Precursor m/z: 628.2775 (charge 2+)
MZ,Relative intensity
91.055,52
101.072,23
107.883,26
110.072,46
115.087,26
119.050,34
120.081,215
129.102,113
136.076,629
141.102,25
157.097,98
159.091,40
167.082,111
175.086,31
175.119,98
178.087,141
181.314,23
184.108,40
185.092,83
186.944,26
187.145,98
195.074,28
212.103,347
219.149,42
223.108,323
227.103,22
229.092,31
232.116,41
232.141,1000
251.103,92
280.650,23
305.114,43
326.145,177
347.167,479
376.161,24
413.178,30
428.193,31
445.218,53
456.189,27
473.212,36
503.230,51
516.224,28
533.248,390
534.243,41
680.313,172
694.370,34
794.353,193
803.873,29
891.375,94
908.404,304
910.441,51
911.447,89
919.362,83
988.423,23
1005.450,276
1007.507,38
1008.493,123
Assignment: YSPNNFWN[Deamidated]GR
Estimated probability: 99%
Modifications: deamidation on N8
Matched intensity: 79%
Cleavages seen: 8 of 9
Taxon: Sordaria macrospora
Neutral mass: 1254.540 Da
Order not shown by the fragments: Y1-S2
Matched peaks: immonium F at 120.081, immonium Y at 136.076, int SP-CO at 157.097, immonium W at 159.091, int SP-H2O at 167.082, y1 at 175.119, int PN-CO at 184.108, int SP at 185.092, int PN at 212.103, a2 at 223.108, int NN at 229.092, y2 at 232.141, b2 at 251.103, int PNN at 326.145, y3 at 347.167, int NNF at 376.161, int SPNN at 413.178, int PNNF at 473.212, y8++ at 503.230, y4-NH3 at 516.224, y4 at 533.248, y5 at 680.313, y6 at 794.353, b7-H2O at 891.375, y7 at 908.404, y8-NH3 at 988.423, y8 at 1005.450

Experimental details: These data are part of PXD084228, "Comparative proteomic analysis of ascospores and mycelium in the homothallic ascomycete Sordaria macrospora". Species sampled: Sordaria macrospora. Recorded for this sample: genotype: wild type; medium: SWG medium. Protease for the digest: trypsin. The peptide ions were fragmented by HCD; the mass spectrometer was Q Exactive HF.